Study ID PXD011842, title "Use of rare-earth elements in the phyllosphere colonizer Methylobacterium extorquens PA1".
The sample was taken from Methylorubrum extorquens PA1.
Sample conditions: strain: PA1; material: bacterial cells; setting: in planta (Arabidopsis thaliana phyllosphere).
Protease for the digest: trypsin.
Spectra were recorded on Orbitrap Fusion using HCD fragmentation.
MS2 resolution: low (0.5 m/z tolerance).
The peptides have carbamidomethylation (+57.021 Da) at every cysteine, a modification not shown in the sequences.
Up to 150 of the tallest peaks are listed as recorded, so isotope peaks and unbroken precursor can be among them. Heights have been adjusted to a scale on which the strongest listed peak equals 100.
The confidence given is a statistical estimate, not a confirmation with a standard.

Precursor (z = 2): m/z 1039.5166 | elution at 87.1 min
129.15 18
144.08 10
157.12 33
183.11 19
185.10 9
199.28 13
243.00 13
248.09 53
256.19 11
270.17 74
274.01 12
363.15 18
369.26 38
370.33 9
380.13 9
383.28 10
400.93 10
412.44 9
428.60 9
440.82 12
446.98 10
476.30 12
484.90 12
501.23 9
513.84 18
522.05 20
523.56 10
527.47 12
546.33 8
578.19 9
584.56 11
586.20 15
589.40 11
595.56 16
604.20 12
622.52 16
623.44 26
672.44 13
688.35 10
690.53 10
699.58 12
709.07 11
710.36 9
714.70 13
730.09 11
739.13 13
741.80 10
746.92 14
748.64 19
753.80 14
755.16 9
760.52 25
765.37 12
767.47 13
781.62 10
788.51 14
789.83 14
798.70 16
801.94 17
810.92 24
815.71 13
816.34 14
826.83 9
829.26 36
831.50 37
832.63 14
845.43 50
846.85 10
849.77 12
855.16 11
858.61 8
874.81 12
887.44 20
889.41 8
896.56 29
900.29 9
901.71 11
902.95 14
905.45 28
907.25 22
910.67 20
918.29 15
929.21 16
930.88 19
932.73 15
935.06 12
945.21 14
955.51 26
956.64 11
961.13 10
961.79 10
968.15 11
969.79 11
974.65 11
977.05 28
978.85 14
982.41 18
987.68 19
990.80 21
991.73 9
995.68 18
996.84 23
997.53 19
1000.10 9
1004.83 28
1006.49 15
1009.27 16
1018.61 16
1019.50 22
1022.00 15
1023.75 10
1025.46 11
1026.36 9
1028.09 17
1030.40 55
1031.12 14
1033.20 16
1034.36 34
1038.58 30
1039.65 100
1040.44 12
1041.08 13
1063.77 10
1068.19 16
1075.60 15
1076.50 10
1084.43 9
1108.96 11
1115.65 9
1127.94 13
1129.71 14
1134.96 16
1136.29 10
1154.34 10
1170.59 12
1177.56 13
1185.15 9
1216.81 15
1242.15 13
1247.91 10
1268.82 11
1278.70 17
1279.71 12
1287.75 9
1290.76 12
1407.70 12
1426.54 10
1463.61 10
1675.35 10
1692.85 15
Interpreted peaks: 248.09 (y2 +TK); 363.15 (y3 +D); 476.30 (y4 +I); 623.44 (y5 +F); 760.52 (y6 +H); 831.50 (y7 +A); 1076.50 (y9 +NM); 1177.56 (y10 +T); 589.40 (y10++); 1278.70 (y11 +T); 1407.70 (y12 +E); 157.12 (b1 +[Carbamyl]-I); 270.17 (b2 +L); 369.26 (b3 +V); 129.15 (a1 or y1-H2O); 1030.40 (precursor-H2O++); 370.33 (b3 M+1); 832.63 (y7 M+1); 1279.71 (y11 M+1)
Peptide candidates:
1. [Carbamyl]-ILVNTSETTNMAHFIDTK	90%
Calculated mass: 2077.0150 Da
Share of listed intensity explained: 20%
Bonds covered: 13 of 17
Measured neutral mass: 2077.019 Da
Stretches of unproven order: N4-S6, N10-M11, T17-K18